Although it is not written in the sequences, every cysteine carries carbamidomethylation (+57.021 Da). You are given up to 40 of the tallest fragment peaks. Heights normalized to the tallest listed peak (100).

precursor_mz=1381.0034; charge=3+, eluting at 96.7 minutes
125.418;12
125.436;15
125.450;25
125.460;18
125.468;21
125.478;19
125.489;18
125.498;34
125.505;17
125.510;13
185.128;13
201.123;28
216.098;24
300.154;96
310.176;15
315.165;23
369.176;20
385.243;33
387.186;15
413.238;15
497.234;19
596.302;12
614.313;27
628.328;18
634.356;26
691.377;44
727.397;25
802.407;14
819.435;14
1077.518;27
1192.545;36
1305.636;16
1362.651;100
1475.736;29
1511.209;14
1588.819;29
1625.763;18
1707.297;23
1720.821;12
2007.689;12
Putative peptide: IADISQVYTQNAEMRPLGCCMILIGIDEEQGPQVYK at M+1 90%
Modifications: only the fixed ones | Calculated monoisotopic mass: 4138.9836 Da | Backbone bonds with an ion: 18 of 35 | From protein: Proteasome subunit alpha type-6 (PSMA6, P60900) | Protein positions: 118-153 | Organism: Homo sapiens
Fragment assignments: b2 185.128; int. IS 201.123; int. SQ 216.098; b3 300.154; y2 310.176; int. SQV 315.165; a4 385.243; int. ADIS 387.186; b4 413.238; b6 628.328; y5 634.356; y6 691.377; b7 727.397; y7-NH3 802.407; y7 819.435; y9 1077.518; y10 1192.545; y11 1305.636; y12 1362.651; y13 1475.736; y26(2+) 1511.209; y14 1588.819; y28(2+) 1625.763; y29(2+) 1707.297; b15 1720.821

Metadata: The sample material stems from Homo sapiens. Sample details: material: Burkitt lymphoma cells; extract: whole proteome; method: Q Exactive LC-MS/MS. For digestion, trypsin was used. Fragmented by HCD.